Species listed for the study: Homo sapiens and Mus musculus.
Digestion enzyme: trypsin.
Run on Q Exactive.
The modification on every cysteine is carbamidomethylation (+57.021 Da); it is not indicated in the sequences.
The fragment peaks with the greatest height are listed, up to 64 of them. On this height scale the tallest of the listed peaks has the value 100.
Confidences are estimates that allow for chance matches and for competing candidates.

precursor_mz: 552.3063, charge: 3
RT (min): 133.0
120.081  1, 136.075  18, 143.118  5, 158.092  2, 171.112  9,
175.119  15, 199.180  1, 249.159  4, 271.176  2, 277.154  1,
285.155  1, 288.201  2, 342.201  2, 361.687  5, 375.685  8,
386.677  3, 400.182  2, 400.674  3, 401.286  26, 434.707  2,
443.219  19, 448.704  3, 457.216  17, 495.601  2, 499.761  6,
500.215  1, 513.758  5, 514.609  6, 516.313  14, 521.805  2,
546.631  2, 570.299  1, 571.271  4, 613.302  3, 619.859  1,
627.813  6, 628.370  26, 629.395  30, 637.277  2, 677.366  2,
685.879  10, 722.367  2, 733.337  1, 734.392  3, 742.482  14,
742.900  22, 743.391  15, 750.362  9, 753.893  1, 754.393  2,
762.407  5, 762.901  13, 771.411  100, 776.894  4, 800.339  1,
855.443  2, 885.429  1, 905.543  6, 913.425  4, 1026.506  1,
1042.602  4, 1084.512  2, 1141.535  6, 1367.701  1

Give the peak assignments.
y1 +R at 175.119 | y2 +L at 288.201 | y3 +L at 401.286 | y4 +D at 516.313 | y5 +L at 629.395 | y6 +I at 742.482 | y7 +Y at 905.543 | y8 +H at 1042.602 | y8^2+ at 521.805 | y10^2+ +GR at 628.370 | y11^2+ +D at 685.879 | y12^2+ +N at 742.900 | y12^3+ at 495.601 | y13^2+ +G at 771.411 | y13^3+ at 514.609 | b2 +IG at 171.112 | b3 +N at 285.155 | b4 +D at 400.182 | b6 +GR at 613.302 | b7 +H at 750.362 | b7^2+ at 375.685 | b8 +Y at 913.425 | b8^2+ at 457.216 | b9 +I at 1026.506 | b9^2+ at 513.758 | b10^2+ +L at 570.299 | b11^2+ +D at 627.813 | b12 +L at 1367.701 | y1-NH3 at 158.092 | y2-NH3 at 271.176 | y11-NH3^2+ at 677.366 | y12-NH3^2+ at 734.392 | y13-H2O^2+ at 762.407 | y13-NH3^2+ at 762.901 | b7-NH3 at 733.337 | b8-NH3^2+ at 448.704 | a2 at 143.118 | a7 at 722.367 | a8 at 885.429 | parent-NH3^3+ at 546.631 | YI-CO internal at 249.159 | YI internal at 277.154 | ILD internal at 342.201 | imm Y at 136.075

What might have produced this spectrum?
IGNDGRHYILDLLR - 99%